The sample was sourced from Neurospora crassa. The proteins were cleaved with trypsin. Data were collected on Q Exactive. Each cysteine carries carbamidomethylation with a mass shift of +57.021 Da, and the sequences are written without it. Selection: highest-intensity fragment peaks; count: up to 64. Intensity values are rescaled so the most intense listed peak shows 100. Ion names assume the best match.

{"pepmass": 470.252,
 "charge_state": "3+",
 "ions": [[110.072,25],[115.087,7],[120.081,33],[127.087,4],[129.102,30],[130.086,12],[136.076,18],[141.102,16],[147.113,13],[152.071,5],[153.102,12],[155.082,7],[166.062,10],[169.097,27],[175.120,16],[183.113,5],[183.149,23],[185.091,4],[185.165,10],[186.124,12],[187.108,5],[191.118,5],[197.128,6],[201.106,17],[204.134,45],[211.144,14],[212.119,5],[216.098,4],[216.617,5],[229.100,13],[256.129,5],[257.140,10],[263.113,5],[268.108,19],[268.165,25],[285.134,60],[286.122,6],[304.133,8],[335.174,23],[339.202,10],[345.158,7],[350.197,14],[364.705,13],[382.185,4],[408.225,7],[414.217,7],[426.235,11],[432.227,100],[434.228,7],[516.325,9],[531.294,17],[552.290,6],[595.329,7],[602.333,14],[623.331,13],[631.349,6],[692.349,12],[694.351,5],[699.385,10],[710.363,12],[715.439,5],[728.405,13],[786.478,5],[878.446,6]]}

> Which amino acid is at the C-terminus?
The residue is lysine (K).

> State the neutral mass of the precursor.
Using (m/z − 1.00728) × 3, the mass is 1407.734 Da.

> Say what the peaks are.
110.072  imm H
120.081  imm F
129.102  y1-18
130.086  y1-17
141.102  internal PA-28
147.113  y1
169.097  internal PA
183.149  internal PI-28
185.091  internal SP
186.124  y2-18
187.108  y2-17
197.128  internal VP
201.106  internal PM-28
204.134  y2
211.144  internal PI
216.098  internal GAS
216.617  y4^2+
229.100  internal PM
256.129  internal ASP
257.140  a2
268.165  internal PIG
285.134  b2
286.122  internal PMG
335.174  y3
339.202  internal PIGA
350.197  y7^2+
382.185  b3
414.217  y4-18
426.235  internal PIGAS
432.227  y4
531.294  y5
552.290  b5
602.333  y6
623.331  b6
631.349  y13^2+
692.349  b7-18
699.385  y7
710.363  b7
878.446  b9

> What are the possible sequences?
FHPIGASPAVPMGK [0.99]

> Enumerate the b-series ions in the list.
b2, b3, b5, b6, b7 and b9.

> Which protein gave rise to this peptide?
Uncharacterized protein (NCU02236, Q7S443), residues 465 to 478.

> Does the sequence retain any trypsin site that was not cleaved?
No.